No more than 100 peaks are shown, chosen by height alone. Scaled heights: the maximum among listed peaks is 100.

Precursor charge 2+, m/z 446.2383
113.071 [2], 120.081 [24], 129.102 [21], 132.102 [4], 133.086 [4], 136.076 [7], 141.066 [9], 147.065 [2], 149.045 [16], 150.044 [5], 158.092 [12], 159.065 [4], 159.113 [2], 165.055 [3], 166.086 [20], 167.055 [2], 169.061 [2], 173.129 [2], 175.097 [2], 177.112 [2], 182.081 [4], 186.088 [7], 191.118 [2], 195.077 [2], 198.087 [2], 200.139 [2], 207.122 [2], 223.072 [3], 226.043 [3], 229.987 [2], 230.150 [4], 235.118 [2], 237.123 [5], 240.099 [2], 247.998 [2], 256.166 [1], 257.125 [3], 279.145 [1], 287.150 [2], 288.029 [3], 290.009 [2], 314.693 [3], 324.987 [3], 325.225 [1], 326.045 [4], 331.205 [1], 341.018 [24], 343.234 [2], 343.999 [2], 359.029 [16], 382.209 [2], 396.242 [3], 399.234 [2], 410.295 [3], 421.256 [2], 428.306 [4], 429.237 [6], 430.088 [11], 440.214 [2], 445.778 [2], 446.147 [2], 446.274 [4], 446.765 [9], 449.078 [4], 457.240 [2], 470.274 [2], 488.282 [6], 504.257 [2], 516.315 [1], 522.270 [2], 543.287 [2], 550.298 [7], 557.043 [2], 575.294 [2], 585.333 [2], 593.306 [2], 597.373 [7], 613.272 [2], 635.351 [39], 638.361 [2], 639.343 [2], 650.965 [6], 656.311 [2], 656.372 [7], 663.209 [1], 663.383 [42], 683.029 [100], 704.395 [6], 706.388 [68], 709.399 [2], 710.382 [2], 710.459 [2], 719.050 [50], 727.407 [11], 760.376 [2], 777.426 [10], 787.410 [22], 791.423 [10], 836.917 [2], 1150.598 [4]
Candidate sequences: {"NAAFREAL": "very likely"}
PTMs: none
Chemical formula: C39H62N12O12
Calculated monoisotopic mass: 890.4610 Da
Bonds covered: 5 of 7
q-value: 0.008
Taxon: Homo sapiens
Observed mass: 890.462 Da
Residues whose order the peaks leave open: R5-A7
Fragment assignments: y1 at 132.102 | y4 at 488.282 | y5 at 635.351 | y6 at 706.388 | y7 at 777.426 | b2 at 186.088 | b3 at 257.125 | b7 at 760.376 | y4-H2O at 470.274 | b2-NH3 at 169.061 | b3-NH3 at 240.099 | a2 at 158.092 | internal AFRE at 504.257 | immonium F at 120.081
Likely co-fragmented peptide: AKAQSGLAF, charge 2, m/z 446.75; its peaks: y1 at 166.086 | b2 at 200.139 | y2 at 237.123 | b4 at 399.234 | b6 at 543.287 | b7 at 656.372 | b8 at 727.407

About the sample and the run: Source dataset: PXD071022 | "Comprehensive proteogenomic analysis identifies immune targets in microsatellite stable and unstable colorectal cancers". Source organism: Homo sapiens. Sample conditions: material: primary tumor tissue (colon); clinical group: colorectal adenocarcinoma; extract: HLA class I peptides (W6/32 immunoprecipitation). The spectra come from peptides that were not subjected to protease digestion. Run on Orbitrap Ascend.